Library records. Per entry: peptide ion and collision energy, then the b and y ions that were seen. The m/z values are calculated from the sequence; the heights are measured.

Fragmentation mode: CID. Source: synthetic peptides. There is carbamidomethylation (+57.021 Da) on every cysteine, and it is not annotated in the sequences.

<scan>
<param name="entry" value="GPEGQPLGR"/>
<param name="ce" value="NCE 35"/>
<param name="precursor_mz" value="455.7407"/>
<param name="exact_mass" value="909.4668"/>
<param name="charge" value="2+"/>
<mz_values>155.081 175.119 232.140 284.124 285.672 341.146 345.224 378.704 427.230 442.277 469.204 570.336 627.357 679.341 756.400</mz_values>
<intensity_values>90 50 120 250 30 50 30 10 120 999 190 100 330 50 100</intensity_values>
<annotation>"b2" "y1" "y2" "b3" "y5(2+)" "b4" "y3" "y7(2+)" "y8(2+)" "y4" "b5" "y5" "y6" "b7" "y7"</annotation>
</scan>

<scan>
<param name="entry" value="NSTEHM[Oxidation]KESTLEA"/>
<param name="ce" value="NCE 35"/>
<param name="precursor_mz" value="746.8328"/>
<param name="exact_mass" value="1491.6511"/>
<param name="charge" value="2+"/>
<mz_values>303.130 422.685 432.173 487.206 569.231 581.246 595.772 637.788 646.295 649.304 689.811 702.309 777.399 924.434 973.404 1060.436 1061.493 1161.484 1274.568</mz_values>
<intensity_values>48 48 24 156 132 108 12 385 84 60 301 999 48 72 36 60 96 24 36</intensity_values>
<annotation>"b3" "b7(2+)" "b4" "b8(2+)" "b5" "b10(2+)" "y10(2+)" "b11(2+)" "y11(2+)" "y6" "y12(2+)" "b12(2+)" "y7" "y8" "b8" "b9" "y9" "b10" "b11"</annotation>
</scan>

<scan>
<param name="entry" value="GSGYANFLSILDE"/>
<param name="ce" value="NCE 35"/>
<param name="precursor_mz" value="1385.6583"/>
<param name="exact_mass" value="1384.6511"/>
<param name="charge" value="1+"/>
<mz_values>550.226 576.288 689.372 697.294 810.378 836.440 897.410 950.483 1010.494 1021.520 1123.578 1184.583 1238.605 1241.605 1328.637</mz_values>
<intensity_values>10 10 30 40 90 50 80 30 320 20 200 10 999 30 10</intensity_values>
<annotation>"b6" "y5" "y6" "b7" "b8" "y7" "b9" "y8" "b10" "y9" "b11" "y10" "b12" "y11" "y12"</annotation>
</scan>